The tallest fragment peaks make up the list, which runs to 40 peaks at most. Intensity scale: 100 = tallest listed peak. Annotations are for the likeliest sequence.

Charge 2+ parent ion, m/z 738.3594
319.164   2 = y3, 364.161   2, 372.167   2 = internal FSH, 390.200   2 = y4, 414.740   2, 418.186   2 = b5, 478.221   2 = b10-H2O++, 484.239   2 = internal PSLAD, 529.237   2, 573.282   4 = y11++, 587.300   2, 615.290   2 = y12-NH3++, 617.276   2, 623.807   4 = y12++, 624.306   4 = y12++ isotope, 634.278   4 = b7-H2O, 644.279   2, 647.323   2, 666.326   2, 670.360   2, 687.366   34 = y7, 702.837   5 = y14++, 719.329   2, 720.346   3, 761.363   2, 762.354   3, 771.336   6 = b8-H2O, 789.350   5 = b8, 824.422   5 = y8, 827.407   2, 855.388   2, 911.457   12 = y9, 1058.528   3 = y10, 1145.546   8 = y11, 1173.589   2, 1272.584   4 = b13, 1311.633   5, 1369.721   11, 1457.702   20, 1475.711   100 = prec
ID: AGTTSFSHPSLADGK 0.99
Modifications: none
Chemical formula: C63H98N18O23
Monoisotopic mass: 1474.7052 Da
Mass error: -0.7 ppm
Backbone bonds with an ion: 10 of 14
Precursor neutral mass: 1474.704 Da
Stretches of unproven order: G2-T3, P9-L11, G14-K15

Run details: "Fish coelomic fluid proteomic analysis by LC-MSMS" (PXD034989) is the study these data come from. Enzymatic digestion was performed using trypsin. Acquisition was done on timsTOF Pro.